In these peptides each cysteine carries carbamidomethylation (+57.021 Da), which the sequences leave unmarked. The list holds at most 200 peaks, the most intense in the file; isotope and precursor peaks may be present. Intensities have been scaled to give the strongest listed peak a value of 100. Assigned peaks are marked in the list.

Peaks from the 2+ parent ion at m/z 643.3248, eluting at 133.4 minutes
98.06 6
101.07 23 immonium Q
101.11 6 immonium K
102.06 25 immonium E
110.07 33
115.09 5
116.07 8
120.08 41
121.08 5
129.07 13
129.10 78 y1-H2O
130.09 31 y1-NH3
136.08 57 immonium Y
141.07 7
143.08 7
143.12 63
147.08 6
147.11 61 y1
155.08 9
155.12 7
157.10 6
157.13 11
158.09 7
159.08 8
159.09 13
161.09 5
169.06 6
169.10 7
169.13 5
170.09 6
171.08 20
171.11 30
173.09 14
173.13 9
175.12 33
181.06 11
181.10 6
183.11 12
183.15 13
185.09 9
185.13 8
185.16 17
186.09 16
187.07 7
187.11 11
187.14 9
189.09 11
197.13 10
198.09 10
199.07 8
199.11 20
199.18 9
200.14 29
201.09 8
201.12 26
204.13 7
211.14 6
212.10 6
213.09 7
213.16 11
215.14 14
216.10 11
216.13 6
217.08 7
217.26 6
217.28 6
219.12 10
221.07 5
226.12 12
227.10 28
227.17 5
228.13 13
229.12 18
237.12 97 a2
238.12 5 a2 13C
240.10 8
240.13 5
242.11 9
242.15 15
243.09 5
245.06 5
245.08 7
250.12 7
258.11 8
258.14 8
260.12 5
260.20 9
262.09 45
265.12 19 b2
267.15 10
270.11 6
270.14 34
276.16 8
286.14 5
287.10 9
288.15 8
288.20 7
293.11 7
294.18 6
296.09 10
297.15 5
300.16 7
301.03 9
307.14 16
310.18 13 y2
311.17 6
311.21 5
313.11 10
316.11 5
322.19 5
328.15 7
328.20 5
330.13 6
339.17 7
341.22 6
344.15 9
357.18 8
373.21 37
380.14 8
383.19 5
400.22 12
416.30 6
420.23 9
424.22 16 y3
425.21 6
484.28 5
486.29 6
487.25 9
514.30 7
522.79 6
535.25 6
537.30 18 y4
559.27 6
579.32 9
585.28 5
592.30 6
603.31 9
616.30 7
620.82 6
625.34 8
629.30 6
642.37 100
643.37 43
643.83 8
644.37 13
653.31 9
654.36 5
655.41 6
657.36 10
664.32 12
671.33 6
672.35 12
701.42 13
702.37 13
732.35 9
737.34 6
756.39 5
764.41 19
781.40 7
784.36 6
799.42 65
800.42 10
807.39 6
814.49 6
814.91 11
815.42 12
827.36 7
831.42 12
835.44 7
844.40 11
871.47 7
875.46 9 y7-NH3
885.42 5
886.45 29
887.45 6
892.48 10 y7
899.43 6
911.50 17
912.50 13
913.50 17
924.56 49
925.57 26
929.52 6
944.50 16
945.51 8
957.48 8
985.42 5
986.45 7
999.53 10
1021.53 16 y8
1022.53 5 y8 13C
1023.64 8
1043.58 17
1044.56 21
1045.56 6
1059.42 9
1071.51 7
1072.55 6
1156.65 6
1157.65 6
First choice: TYEQNIINYK
Probability: 0.99
Modified residues: none
Molecular formula: C58H88N14O19
Calculated mass: 1284.6350 Da
Share of listed intensity explained: 19%
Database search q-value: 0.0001
From protein: Actinin alpha 3a (actn3a, Q7SYD3)
Species: Danio rerio
Stretches of unproven order: T1-Y2, Q4-I6
Looks chimeric with: TPELDIEGPEGK (2+, m/z 642.82): b2 199.11, y2 204.13, b3 328.15, y5 487.25, y6 616.30, y8 844.40

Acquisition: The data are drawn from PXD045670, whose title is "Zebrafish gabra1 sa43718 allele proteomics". Source organism: Danio rerio. Proteomics of whole brain homogenates from zebrafish larvae carrying the gabra1 sa43718 nonsense allele compared with wildtype siblings. Pools of nine brains per genotype with two biological replicates were analysed to find proteins with abnormal expression after loss of gabra1 function. Cleavage enzyme: trypsin. The measurements were made on Q Exactive.